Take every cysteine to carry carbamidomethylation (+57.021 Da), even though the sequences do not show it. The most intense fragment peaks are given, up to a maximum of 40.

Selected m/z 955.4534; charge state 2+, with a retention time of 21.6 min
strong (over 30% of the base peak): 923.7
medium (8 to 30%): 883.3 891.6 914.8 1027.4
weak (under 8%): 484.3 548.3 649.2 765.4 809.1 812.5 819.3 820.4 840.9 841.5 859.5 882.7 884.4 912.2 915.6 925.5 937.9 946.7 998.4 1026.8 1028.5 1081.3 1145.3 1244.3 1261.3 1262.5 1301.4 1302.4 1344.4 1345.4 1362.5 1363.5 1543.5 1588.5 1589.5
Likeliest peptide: KTHNQGVFDAYTPEM[Oxidation]R
Confidence in the match: 99%
Modified residues: oxidation on M15; Formula: C82H124N24O27S; Intensity explained: 36%; Bond coverage: 10 of 15; From protein: Formate acetyltransferase (C8U37_10827, A0A2T5IKY9); Residues: 135-150; Precursor neutral mass: 1908.892 Da
Ion assignments:
548.3	y(4)
765.4	b(7)
840.9	y(14)++
883.3	y(7)
891.6	y(15)++
912.2	b(8)
998.4	y(8)
1027.4	b(9)
1028.5	b(9) iso1
1081.3	b(10)-NH3
1145.3	y(9)
1261.3	b(11)
1262.5	b(11) iso1
1301.4	y(11)
1302.4	y(11) iso1
1344.4	b(12)-H2O
1362.5	b(12)
1363.5	b(12) iso1
1543.5	y(13)
1588.5	b(14)
1589.5	b(14) iso1

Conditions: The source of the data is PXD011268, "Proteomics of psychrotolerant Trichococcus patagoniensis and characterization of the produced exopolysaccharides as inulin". The sample is from Trichococcus patagoniensis. Recorded for this sample: strain: DSM 18806T; material: cells; treatment: growth at 30 °C; extract: French press lysate, in-gel tryptic digest; fraction: gel slice a. Enzymatic digestion was performed using trypsin. Instrument used: LTQ Orbitrap. Fragmentation used: CID. Fragment masses are of low resolution, good to about 0.5 m/z.